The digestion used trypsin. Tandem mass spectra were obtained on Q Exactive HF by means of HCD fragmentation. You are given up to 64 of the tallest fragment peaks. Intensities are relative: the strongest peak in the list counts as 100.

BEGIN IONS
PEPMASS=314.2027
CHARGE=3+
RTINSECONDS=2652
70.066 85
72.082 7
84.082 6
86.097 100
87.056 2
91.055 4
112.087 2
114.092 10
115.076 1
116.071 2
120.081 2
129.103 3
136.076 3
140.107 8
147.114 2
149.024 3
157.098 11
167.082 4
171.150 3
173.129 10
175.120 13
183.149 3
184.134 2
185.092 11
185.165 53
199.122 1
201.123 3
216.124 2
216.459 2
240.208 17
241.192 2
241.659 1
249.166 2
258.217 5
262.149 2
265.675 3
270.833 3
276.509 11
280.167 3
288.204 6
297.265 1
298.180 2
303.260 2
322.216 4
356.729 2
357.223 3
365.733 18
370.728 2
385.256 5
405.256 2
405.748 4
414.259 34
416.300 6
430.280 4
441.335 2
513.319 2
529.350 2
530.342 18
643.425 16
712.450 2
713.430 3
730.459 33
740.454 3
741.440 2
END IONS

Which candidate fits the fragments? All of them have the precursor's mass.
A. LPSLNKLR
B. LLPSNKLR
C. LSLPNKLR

Choice A (LPSLNKLR).

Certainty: 0.99
What each peak is:
175.120	y1
288.204	y2
416.300	y3
530.342	y4
265.675	y4^2+
643.425	y5
322.216	y5^2+
730.459	y6
365.733	y6^2+
414.259	y7^2+
276.509	y7^3+
298.180	b3
513.319	y4-NH3
712.450	y6-H2O
713.430	y6-NH3
356.729	y6-H2O^2+
357.223	y6-NH3^2+
405.256	y7-H2O^2+
405.748	y7-NH3^2+
280.167	b3-H2O
183.149	a2
157.098	int PS-CO
167.082	int PS-H2O
173.129	int SL-CO
185.092	int PS
201.123	int SL
70.066	P immonium
84.082	K-NH3 immonium
86.097	L/I immonium
87.056	N immonium
112.087	R-NH3 immonium